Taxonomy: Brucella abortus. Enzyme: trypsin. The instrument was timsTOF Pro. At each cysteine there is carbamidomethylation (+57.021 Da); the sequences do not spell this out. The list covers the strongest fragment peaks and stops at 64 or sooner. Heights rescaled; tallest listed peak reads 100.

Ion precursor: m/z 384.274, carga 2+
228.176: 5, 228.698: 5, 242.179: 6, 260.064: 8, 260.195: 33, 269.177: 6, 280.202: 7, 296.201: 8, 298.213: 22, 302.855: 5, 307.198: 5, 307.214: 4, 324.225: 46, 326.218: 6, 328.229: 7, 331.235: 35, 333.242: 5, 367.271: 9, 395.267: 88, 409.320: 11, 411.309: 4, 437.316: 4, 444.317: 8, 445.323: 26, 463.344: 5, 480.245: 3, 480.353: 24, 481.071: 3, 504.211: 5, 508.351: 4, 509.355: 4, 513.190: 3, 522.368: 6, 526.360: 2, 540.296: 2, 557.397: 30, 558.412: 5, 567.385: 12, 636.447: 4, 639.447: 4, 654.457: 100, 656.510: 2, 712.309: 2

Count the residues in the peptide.
Its length is 7 residues.

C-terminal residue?
Lysine [K].

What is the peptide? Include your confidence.
LPLLALK, almost certain, 98%

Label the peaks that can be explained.
y2 (260.195); internal-LLA (298.213); b3 (324.225); y3 (331.235); internal-PLLA (395.267); a4 (409.320); b4 (437.316); y4 (444.317); a5 (480.353); b5 (508.351); y5 (557.397); y6 (654.457)

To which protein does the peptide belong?
4-hydroxythreonine-4-phosphate dehydrogenase (pdxA, Q57E57), residues 78 to 84.